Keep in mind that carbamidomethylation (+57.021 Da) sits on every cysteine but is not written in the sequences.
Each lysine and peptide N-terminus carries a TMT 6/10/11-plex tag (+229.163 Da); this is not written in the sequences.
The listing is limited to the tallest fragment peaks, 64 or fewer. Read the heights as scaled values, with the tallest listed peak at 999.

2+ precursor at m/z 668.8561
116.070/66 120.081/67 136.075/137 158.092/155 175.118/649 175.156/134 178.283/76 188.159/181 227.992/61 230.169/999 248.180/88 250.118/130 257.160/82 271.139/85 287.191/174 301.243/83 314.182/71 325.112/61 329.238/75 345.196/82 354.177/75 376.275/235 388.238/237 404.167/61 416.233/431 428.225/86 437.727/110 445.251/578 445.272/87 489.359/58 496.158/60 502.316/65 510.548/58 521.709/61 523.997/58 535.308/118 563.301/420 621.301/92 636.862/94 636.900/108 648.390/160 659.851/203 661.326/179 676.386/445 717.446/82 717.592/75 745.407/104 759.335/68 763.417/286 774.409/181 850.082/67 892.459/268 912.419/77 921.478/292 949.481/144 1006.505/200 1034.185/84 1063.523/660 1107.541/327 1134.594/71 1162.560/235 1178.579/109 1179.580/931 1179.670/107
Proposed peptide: GEFLSEGGGVR, very strong
Mods: only the fixed ones | Chemical formula: C55[13C]4H94N15[15N]O19 | Theoretical neutral mass: 1335.6986 Da | Explained intensity: 59% | Cleavages seen: 10 of 10 | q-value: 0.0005 | Species: Mus musculus | Observed mass: 1335.698 Da | Stretches of unproven order: none
Labelled peaks:
116.070/66[unknown] 120.081/67[immonium F] 136.075/137[unknown] 158.092/155[y1-NH3+] 175.118/649[y1+] 175.156/134[unknown] 178.283/76[unknown] 188.159/181[unknown] 227.992/61[unknown] 230.169/999[cleaved tag] 248.180/88[unknown] 250.118/130[unknown] 257.160/82[y2-NH3+] 271.139/85[internal-GGGV] 287.191/174[b1+] 301.243/83[unknown] 314.182/71[y3-NH3+] 325.112/61[unknown] 329.238/75[unknown] 345.196/82[unknown] 354.177/75[unknown] 376.275/235[unknown] 388.238/237[unknown] 404.167/61[unknown] 416.233/431[b2+] 428.225/86[y5-NH3+] 437.727/110[unknown] 445.251/578[y5+] 445.272/87[unknown] 489.359/58[unknown] 496.158/60[unknown] 502.316/65[unknown] 510.548/58[unknown] 521.709/61[unknown] 523.997/58[unknown] 535.308/118[a3+] 563.301/420[b3+] 621.301/92[unknown] 636.862/94[unknown] 636.900/108[unknown] 648.390/160[a4+] 659.851/203[parent-H2O++] 661.326/179[y7+] 676.386/445[b4+] 717.446/82[unknown] 717.592/75[unknown] 745.407/104[b5-H2O+] 759.335/68[unknown] 763.417/286[b5+] 774.409/181[y8+] 850.082/67[unknown] 892.459/268[b6+] 912.419/77[unknown] 921.478/292[y9+] 949.481/144[b7+] 1006.505/200[b8+] 1034.185/84[unknown] 1063.523/660[b9+] 1107.541/327[unknown] 1134.594/71[unknown] 1162.560/235[unknown] 1178.579/109[unknown] 1179.580/931[unknown] 1179.670/107[unknown]

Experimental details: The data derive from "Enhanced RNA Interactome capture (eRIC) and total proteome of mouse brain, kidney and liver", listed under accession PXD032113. Taxon: Mus musculus. Recorded for this sample: strain: C57BL/6J; genotype: wild type. enzyme=trypsin. The instrument in this experiment was Orbitrap Fusion Lumos.